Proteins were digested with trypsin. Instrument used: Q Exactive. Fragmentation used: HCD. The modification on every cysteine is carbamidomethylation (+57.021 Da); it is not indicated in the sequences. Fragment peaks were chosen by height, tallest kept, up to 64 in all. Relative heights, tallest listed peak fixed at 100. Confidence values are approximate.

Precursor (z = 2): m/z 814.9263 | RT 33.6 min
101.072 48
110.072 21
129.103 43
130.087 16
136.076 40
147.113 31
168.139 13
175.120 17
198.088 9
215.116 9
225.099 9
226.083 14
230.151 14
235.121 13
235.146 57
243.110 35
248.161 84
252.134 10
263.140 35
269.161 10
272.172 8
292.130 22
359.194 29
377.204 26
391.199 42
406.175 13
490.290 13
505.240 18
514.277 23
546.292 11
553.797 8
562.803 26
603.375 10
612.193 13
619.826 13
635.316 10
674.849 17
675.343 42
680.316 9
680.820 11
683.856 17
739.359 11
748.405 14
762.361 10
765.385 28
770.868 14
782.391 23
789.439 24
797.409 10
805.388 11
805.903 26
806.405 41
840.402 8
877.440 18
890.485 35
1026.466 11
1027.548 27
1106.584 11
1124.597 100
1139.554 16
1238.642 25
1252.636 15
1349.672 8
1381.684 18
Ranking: {"VYQNPHTGELIETK": "confident, 99%"}
Mods: none; Monoisotopic mass: 1627.8206 Da; Share of listed intensity explained: 82%; Bond coverage: 12 of 13; Precursor neutral mass: 1627.838 Da; Residues the ladder does not order: G8-E9
Annotation: 101.072 -> immonium Q, 110.072 -> immonium H, 129.103 -> y1-H2O, 130.087 -> y1-NH3, 136.076 -> immonium Y, 147.113 -> y1, 215.116 -> internal QN-CO, 230.151 -> y2-H2O, 235.121 -> internal PH, 235.146 -> a2, 243.110 -> internal QN, 248.161 -> y2, 263.140 -> b2, 292.130 -> internal YQ, 359.194 -> y3-H2O, 377.204 -> y3, 391.199 -> b3, 406.175 -> internal YQN, 490.290 -> y4, 505.240 -> b4, 514.277 -> y9(2+), 553.797 -> y10-H2O(2+), 562.803 -> y10(2+), 603.375 -> y5, 619.826 -> y11(2+), 635.316 -> internal PHTGEL, 674.849 -> y12-H2O(2+), 675.343 -> y12-NH3(2+), 683.856 -> y12(2+), 739.359 -> b6, 765.385 -> y13(2+), 789.439 -> y7, 806.405 -> p-NH3(2+), 840.402 -> b7, 890.485 -> y8, 1026.466 -> b9, 1027.548 -> y9, 1106.584 -> y10-H2O, 1124.597 -> y10, 1139.554 -> b10, 1238.642 -> y11, 1252.636 -> b11, 1349.672 -> y12-NH3, 1381.684 -> b12